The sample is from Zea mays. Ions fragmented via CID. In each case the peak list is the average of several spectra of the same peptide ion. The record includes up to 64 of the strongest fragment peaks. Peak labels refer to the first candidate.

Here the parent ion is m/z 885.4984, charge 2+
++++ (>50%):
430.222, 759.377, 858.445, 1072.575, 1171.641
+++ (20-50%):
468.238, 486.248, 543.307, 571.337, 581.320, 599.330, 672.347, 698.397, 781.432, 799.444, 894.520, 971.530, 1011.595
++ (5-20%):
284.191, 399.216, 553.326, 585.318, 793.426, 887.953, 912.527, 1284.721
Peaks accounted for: b3+ (284.191) | b4+ (399.216) | y4+ (430.222) | b5-H2O+ (468.238) | b5+ (486.248) | y5+ (543.307) | a6+ (571.337) | b6-H2O+ (581.320) | b6+ (599.330) | y6+ (672.347) | b7+ (698.397) | y7+ (759.377) | b8-H2O+ (781.432) | y15++ (793.426) | b8+ (799.444) | y8+ (858.445) | b9-H2O+ (894.520) | b9+ (912.527) | y9+ (971.530) | b10+ (1011.595) | y10+ (1072.575) | y11+ (1171.641) | y12+ (1284.721)
Suggested sequence: AIVDSIVTLVSEIPDAK (firm, 99%)
Elemental formula: C79H136N18O27
Monoisotopic mass: 1768.9822 Da
Matched intensity: 95%
Backbone bonds with an ion: 12 of 16
Order not shown by the fragments: A1-I2, P14-K17